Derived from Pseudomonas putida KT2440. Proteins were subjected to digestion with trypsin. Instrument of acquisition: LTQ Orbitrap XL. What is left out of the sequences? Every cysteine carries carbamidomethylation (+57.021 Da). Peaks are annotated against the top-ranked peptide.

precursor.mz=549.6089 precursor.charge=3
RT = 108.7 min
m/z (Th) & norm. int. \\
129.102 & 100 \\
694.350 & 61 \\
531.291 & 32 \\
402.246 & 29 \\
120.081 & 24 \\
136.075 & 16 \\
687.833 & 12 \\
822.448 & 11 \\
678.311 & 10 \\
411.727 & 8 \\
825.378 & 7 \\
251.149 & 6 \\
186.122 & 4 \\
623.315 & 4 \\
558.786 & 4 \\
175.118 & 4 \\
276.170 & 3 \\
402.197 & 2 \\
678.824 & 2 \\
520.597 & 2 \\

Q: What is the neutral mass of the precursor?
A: By the relation M = (m/z − 1.00728) × 3, M is 1645.805 Da.

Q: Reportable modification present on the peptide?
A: The answer is no.

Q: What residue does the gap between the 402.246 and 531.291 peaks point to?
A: Measured gap 129.045 versus residue mass 129.043: a match to glutamate (E).

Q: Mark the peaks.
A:
y1 +R: 175.12
y4 +GGL: 402.25
y5 +E: 531.29
y6 +Y: 694.35
y7 +K: 822.45
y7 2+: 411.73
y9 2+ +FF: 558.79
y10 2+ +E: 623.32
y11 2+ +E: 687.83
y13 3+ +GK: 520.60
b4: 402.20
b6 +EF: 678.31
b7 +F: 825.38
y11-H2O 2+: 678.82
GK internal: 186.12
FK internal: 276.17
imm(F): 120.08
imm(Y): 136.08

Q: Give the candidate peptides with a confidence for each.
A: {"SGKEEFFKYEGGLR": 0.99}